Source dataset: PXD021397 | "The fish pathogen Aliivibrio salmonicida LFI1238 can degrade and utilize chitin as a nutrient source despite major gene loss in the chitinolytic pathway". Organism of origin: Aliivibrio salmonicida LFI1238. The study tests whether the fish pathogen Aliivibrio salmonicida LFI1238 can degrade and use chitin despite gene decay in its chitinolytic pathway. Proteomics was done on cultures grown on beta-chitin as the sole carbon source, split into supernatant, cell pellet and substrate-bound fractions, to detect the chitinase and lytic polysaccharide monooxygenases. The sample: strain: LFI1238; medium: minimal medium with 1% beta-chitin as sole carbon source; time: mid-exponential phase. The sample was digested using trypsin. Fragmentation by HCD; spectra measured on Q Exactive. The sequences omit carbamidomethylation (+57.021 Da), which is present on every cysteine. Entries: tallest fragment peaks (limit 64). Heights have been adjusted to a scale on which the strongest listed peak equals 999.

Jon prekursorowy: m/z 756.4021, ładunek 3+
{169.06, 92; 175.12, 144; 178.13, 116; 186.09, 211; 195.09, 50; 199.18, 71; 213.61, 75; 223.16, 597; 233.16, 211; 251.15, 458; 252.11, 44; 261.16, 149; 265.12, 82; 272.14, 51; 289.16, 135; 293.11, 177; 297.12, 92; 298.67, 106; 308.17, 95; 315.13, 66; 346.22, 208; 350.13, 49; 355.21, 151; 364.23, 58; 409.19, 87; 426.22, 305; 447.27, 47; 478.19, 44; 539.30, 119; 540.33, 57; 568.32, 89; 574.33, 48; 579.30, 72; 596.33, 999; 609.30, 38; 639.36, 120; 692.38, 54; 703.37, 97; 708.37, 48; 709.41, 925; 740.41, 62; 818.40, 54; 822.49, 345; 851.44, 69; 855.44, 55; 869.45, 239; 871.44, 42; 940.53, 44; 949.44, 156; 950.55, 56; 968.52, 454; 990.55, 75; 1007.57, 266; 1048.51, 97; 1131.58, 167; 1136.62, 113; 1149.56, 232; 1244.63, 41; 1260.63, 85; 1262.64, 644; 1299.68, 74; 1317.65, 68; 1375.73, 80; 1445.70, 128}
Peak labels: 175.12 = y1 +R, 289.16 = y2 +N, 426.22 = y3 +H, 213.61 = y3^2, 539.30 = y4 +I, 596.33 = y5 +G, 298.67 = y5^2, 709.41 = y6 +I, 355.21 = y6^2, 822.49 = y7 +I, 950.55 = y8 +Q, 1007.57 = y9 +G, 1136.62 = y10 +E, 1299.68 = y11 +Y, 261.16 = b2 +LF, 568.32 = b5 +LGH, 639.36 = b6 +A, 740.41 = b7 +T, 869.45 = b8 +E, 968.52 = b9 +V, 1131.58 = b10 +Y, 1260.63 = b11 +E, 1317.65 = b12 +G, 1445.70 = b13 +Q, 272.14 = y2-NH3, 409.19 = y3-NH3, 579.30 = y5-NH3, 692.38 = y6-NH3, 990.55 = y9-NH3, 851.44 = b8-H2O, 233.16 = a2, 940.53 = a9, 186.09 = internal GQ, 195.09 = internal GH, 223.16 = internal IH-CO, 251.15 = internal IH, 252.11 = internal HN, 265.12 = internal YE-CO, 293.11 = internal YE, 297.12 = internal EGQ-H2O, 308.17 = internal LGH, 315.13 = internal EGQ, 350.13 = internal YEG, 478.19 = internal YEGQ
Putative peptide: LFLGHATEVYEGQIIGIHNR
Assignment confidence: 0.99
PTMs: none; Elemental formula: C103H159N29O29; Precursor error: -0.6 ppm; Backbone bonds with an ion: 16 of 19; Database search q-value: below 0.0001; Source protein: Large ribosomal subunit assembly factor BipA (bipA, B6EGQ8); Protein's organism: Aliivibrio salmonicida; Precursor neutral mass: 2266.184 Da; Order not shown by the fragments: L1-F2, L3-H5